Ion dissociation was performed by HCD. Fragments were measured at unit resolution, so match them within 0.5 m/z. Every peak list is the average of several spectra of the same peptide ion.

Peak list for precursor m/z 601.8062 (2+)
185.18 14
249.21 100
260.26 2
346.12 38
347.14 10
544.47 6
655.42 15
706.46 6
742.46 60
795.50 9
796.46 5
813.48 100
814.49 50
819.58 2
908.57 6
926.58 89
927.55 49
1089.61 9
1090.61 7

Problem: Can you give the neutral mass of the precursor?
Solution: Subtract 1.00728 from the m/z and multiply the result by 2: 1201.598 Da.

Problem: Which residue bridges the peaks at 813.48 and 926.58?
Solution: The interval measures 113.10 and matches leucine or isoleucine (L/I), residue mass 113.08.

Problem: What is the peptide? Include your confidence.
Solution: LYIASTYSER
Chance of being right: 99%
Runners-up: none

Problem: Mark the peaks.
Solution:
- y5, 655.42
- y6, 742.46
- y7, 813.48
- y8, 926.58
- y9, 1089.61
- y7-H2O, 795.50
- y8-H2O, 908.57
- b2-NH3, 260.26
- a2, 249.21
- y7 isotope, 814.49
- y8 isotope, 927.55
- y9 isotope, 1090.61

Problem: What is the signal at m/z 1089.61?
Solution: The peak at m/z 1089.61 comes from y9, that is, the last 9 residues (YIASTYSER), charge 1+.